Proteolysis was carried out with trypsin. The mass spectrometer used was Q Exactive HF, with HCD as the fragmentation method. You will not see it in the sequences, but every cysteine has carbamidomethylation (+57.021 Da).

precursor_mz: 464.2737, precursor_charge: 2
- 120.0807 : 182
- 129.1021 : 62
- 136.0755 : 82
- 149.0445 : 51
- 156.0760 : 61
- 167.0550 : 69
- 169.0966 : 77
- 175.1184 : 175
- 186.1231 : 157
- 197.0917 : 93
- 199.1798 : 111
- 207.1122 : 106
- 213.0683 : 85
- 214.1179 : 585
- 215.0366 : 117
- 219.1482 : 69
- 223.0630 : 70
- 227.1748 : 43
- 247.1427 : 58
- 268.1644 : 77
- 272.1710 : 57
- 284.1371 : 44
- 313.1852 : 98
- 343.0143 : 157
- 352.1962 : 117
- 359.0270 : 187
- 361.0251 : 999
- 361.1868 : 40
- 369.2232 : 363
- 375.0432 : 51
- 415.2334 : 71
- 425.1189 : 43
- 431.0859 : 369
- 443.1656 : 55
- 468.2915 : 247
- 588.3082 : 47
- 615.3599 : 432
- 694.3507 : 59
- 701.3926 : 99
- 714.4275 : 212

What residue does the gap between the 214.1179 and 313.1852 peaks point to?
For a gap of 99.0673, the match is valine (V), with residue mass 99.0684.

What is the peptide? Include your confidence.
VNVFVPPR, 99%

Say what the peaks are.
F immonium 120.0807; y1 175.1184; a2 186.1231; b2-NH3 197.0917; b2 214.1179; internal VF-CO 219.1482; internal VF 247.1427; y2 272.1710; b3 313.1852; y3-NH3 352.1962; internal NVF 361.1868; y3 369.2232; y4 468.2915; y5 615.3599; y6 714.4275

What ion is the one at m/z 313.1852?
The ion b3 gives the peak at m/z 313.1852; it corresponds to the first 3 residues (VNV), charge 1+.